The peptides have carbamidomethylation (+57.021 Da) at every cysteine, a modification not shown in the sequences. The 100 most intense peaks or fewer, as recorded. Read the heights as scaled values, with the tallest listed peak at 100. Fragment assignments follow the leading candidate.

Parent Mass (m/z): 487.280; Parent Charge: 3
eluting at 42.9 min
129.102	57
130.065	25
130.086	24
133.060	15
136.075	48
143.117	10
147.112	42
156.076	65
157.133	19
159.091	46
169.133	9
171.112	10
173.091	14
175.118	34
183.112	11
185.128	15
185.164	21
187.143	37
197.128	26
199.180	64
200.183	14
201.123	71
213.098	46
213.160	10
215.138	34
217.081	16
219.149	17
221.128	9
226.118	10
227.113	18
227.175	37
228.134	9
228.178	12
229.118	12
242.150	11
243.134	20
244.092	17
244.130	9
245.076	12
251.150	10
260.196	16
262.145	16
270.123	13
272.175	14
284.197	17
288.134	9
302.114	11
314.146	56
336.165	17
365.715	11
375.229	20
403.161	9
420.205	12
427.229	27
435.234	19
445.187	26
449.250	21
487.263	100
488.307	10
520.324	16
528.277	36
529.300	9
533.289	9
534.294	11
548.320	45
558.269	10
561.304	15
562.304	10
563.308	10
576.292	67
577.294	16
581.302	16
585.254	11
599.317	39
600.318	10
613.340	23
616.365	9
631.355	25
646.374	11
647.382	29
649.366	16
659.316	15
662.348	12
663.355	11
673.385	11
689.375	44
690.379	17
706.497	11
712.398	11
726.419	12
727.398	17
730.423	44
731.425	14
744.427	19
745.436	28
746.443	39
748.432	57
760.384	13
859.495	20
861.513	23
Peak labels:
156.08 y1+ +H
213.10 y2+ +G
314.15 y3+ +T
427.23 y4+ +L
528.28 y5+ +T
599.32 y6+ +A
712.40 y7+ +I
197.13 b2+ +VP
435.23 b4+ +TH
548.32 b5+ +I
647.38 b6+ +V
748.43 b7+ +T
861.51 b8+ +I
581.30 y6-H2O+
730.42 b7-H2O+
365.72 b7-H2O++
169.13 a2+
520.32 a5+
336.17 int PTH
449.25 int PTHI
649.37 int PTHIVT
600.32 y6+ M+1
731.43 b7-H2O+ M+1
Candidate: VPTHIVTIATLTGH 99%
Explained intensity: 29%; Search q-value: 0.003; Precursor neutral mass: 1458.818 Da; Specificity: one end was not made by the enzyme; Stretches of unproven order: V1-P2, T3-H4

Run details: Experimental condition: organism: Meandrina meandrites; material: coral nubbin (tissue with skeleton). The enzyme used for digestion was trypsin. Spectra were acquired on Orbitrap Fusion Lumos.